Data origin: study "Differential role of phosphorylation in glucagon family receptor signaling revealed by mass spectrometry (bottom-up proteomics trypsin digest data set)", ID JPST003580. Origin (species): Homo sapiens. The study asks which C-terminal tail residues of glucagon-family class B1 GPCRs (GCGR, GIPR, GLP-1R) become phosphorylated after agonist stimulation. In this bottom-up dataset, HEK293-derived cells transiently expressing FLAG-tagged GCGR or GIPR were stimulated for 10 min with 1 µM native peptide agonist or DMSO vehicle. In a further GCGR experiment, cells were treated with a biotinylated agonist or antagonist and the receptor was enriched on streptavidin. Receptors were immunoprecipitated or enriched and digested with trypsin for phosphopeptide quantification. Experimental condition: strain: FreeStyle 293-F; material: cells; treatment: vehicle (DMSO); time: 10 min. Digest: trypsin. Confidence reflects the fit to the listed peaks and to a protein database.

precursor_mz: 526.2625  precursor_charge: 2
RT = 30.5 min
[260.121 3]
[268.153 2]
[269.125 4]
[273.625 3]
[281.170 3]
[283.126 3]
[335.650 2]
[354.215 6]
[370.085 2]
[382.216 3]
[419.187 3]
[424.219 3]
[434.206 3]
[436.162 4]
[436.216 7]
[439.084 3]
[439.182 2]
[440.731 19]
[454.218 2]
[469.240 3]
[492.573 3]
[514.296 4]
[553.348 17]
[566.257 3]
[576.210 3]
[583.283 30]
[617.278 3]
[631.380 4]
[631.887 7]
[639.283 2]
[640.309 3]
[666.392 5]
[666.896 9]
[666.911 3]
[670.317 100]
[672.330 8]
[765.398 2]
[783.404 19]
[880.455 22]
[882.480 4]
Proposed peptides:
  (+57.02)-GGPISFSSSR [75%]
Precursor neutral mass: 1050.510 Da
Fragment assignments:
269.125 b3
419.187 y4-NH3
436.216 y4
440.731 y8(2+)
469.240 b5
566.257 y5-NH3
583.283 y5
670.317 y6
765.398 y7-H2O
783.404 y7
880.455 y8